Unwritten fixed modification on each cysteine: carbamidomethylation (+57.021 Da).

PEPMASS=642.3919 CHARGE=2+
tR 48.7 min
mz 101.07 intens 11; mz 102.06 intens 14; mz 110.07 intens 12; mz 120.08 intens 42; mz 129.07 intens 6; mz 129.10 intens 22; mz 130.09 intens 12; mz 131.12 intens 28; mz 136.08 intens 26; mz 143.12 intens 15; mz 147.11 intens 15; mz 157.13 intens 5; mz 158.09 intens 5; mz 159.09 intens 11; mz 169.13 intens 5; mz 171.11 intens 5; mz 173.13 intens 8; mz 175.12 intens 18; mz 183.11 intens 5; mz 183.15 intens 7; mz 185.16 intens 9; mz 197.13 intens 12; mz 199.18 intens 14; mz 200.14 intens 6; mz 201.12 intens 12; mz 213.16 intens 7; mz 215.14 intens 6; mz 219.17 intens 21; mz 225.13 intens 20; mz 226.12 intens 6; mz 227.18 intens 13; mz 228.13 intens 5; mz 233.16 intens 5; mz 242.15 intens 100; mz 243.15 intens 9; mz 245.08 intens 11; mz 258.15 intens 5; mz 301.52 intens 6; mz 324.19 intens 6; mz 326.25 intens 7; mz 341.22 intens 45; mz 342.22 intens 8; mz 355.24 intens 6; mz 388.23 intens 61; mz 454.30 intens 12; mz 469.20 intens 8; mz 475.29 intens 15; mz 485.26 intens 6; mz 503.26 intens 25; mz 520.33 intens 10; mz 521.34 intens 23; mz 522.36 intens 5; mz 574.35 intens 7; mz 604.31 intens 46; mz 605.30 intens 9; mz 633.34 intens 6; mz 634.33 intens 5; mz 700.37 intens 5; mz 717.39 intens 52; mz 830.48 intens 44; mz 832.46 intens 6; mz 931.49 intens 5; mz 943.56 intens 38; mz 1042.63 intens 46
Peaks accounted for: Q immonium at 101.07, y1-NH3 at 158.09, y1 at 175.12, int. VL-CO at 185.16, int. LT-H2O at 197.13, int. LL-CO at 199.18, int. VL at 213.16, int. LT at 215.14, b2-NH3 at 225.13, int. LL at 227.18, b2 at 242.15, b3-NH3 at 324.19, int. VLL at 326.25, b3 at 341.22, y4 at 388.23, b4 at 454.30, y5 at 503.26, y6 at 604.31, y7-NH3 at 700.37, y7 at 717.39, y8 at 830.48, y9 at 943.56, y10 at 1042.63
Candidates, best first:
1) LQVLLLTDGVGR, 0.99
Theoretical neutral mass: 1282.7609 Da
Intensity explained: 58%
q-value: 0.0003
From protein: Cubilin (CUBN, O60494)

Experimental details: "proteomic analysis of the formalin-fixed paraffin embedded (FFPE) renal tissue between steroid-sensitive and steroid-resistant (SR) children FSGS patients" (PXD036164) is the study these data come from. The sample originates from Homo sapiens. Experimental condition: material: kidney biopsy, formalin-fixed paraffin-embedded; clinical group: focal segmental glomerulosclerosis (children). Enzyme used for proteolysis: trypsin. Which instrument and fragmentation? Q Exactive HF and HCD.